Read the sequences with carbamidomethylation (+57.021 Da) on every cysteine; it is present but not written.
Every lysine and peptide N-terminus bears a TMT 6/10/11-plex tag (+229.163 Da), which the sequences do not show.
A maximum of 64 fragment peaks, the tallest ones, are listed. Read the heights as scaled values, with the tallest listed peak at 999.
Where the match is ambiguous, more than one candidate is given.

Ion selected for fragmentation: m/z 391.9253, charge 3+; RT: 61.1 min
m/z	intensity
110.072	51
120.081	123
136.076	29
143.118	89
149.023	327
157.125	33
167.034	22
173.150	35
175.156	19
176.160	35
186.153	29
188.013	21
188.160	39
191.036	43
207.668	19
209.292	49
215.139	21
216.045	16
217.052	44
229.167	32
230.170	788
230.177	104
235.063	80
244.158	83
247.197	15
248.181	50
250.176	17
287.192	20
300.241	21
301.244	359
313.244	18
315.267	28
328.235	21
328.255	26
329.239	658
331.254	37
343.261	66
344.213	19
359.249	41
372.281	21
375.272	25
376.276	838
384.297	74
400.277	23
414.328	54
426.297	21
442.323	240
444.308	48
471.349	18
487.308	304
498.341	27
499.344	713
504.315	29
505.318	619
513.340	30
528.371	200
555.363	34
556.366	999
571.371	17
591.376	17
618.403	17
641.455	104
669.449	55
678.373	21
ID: VIGGLEK (0.99)
Molecular formula: C48[13C]8H98N10[15N]2O14 | Calculated mass: 1172.7535 Da | Precursor error: +0.5 ppm | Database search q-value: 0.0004 | Order taken from the database: none
Annotated peaks:
110.072	51	unassigned
120.081	123	unassigned
136.076	29	unassigned
143.118	89	unassigned
149.023	327	unassigned
157.125	33	unassigned
167.034	22	unassigned
173.150	35	unassigned
175.156	19	unassigned
176.160	35	unassigned
186.153	29	unassigned
188.013	21	unassigned
188.160	39	unassigned
191.036	43	unassigned
207.668	19	unassigned
209.292	49	unassigned
215.139	21	unassigned
216.045	16	unassigned
217.052	44	unassigned
229.167	32	unassigned
230.170	788	tag ion
230.177	104	unassigned
235.063	80	unassigned
244.158	83	y2-H2O²⁺
247.197	15	unassigned
248.181	50	unassigned
250.176	17	unassigned
287.192	20	unassigned
300.241	21	unassigned
301.244	359	a1
313.244	18	unassigned
315.267	28	unassigned
328.235	21	unassigned
328.255	26	unassigned
329.239	658	b1
331.254	37	unassigned
343.261	66	unassigned
344.213	19	unassigned
359.249	41	y1-NH3
372.281	21	unassigned
375.272	25	unassigned
376.276	838	y1
384.297	74	unassigned
400.277	23	unassigned
414.328	54	a2
426.297	21	unassigned
442.323	240	b2
444.308	48	unassigned
471.349	18	a3
487.308	304	y2-H2O
498.341	27	unassigned
499.344	713	b3
504.315	29	unassigned
505.318	619	y2
513.340	30	unassigned
528.371	200	a4
555.363	34	unassigned
556.366	999	b4
571.371	17	unassigned
591.376	17	unassigned
618.403	17	y3
641.455	104	a5
669.449	55	b5
678.373	21	unassigned

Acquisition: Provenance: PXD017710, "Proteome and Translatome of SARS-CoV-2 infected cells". The sample originates from Homo sapiens. Sample conditions: run type: fraction series; material: cells; fraction: 5. The protease used was trypsin. Mass spectrometer: Q Exactive HF. Fragmentation method: HCD.